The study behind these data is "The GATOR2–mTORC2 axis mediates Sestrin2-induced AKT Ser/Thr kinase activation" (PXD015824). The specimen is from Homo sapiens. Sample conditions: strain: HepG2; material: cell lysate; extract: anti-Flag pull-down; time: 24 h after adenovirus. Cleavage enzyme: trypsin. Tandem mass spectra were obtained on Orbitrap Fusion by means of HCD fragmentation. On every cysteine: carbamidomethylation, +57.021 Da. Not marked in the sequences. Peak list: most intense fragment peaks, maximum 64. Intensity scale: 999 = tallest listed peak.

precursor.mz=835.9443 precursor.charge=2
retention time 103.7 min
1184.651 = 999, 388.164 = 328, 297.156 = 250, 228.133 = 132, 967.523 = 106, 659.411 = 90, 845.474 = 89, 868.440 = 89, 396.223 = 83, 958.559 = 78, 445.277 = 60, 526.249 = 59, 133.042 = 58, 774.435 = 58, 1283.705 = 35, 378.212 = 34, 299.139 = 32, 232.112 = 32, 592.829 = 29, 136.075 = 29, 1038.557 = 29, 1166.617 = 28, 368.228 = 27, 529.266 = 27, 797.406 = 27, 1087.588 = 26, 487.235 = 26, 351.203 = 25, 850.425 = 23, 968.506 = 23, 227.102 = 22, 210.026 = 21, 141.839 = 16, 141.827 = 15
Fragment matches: y5 445.277, y7 659.411, y8 774.435, y9 845.474, y10 958.559, y11 1087.588, y12 1184.651, y12^2+ 592.829, y13 1283.705, b2 228.133, b3 388.164, b4 487.235, int PE 227.102, int PEIAD 526.249, Imm-C(cam) 133.042
Potential peptides:
  LNCVPEIADTLGAVAK, confident, 99%
Modified residues: only the fixed ones; Chemical formula: C72H123N19O24S; Calculated mass: 1669.8709 Da; Error: +1.9 ppm; Bond coverage: 9 of 15; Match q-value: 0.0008; Protein: Protein arginine N-methyltransferase 5 (PRMT5, O14744); Taxon: Homo sapiens; Measured neutral mass: 1669.874 Da; Termini: one end was not made by the enzyme